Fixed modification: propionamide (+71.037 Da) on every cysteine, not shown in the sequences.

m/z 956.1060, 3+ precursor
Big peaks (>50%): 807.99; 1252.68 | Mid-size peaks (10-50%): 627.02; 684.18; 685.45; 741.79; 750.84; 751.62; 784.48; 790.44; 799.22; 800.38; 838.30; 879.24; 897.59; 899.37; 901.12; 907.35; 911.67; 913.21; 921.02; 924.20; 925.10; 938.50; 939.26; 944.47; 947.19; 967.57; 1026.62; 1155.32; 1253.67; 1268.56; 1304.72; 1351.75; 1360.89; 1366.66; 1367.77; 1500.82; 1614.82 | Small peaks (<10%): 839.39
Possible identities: {"DFGVDHIIEGGQTMNPSTEDFMNAIK": "90%"}
Modified residues: none
Error: +0.4 ppm
Intensity explained: 63%
Protein match: Phosphatase (CD630_25610, Q182P9)
Protein positions: 349-374
Precursor neutral mass: 2865.296 Da
Order not shown by the fragments: D1-I7, G10-T13, P16-T18, D20-I25
Ion assignments: 627.02 (y11^2), 684.18 (y12^2), 685.45 (b13^2), 750.84 (b14^2), 784.48 (b7), 807.99 (b15^2), 838.30 (y7), 839.39 (y7+i), 897.59 (b8), 921.02 (y17^2), 967.57 (y8), 1026.62 (b9), 1252.68 (y11), 1253.67 (y11+i), 1268.56 (b12 or b23^2), 1351.75 (b25-H2O^2 or b13-H2O), 1360.89 (b25^2), 1366.66 (y12), 1367.77 (y12+i), 1500.82 (b14), 1614.82 (b15)

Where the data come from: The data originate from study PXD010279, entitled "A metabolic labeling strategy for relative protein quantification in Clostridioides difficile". Material from Clostridioides difficile 630 was analysed. The sample: strain: 630Δerm; material: cells; extract: cytosolic protein fraction; medium: brain heart infusion (BHI) complex medium; time: late exponential phase; internal standard: 15N-labelled cells grown on 15N-CDCM. Protein cleavage by trypsin. Fragmentation: CID; instrument: LTQ Orbitrap Velos. MS2 resolution: low (0.5 m/z tolerance).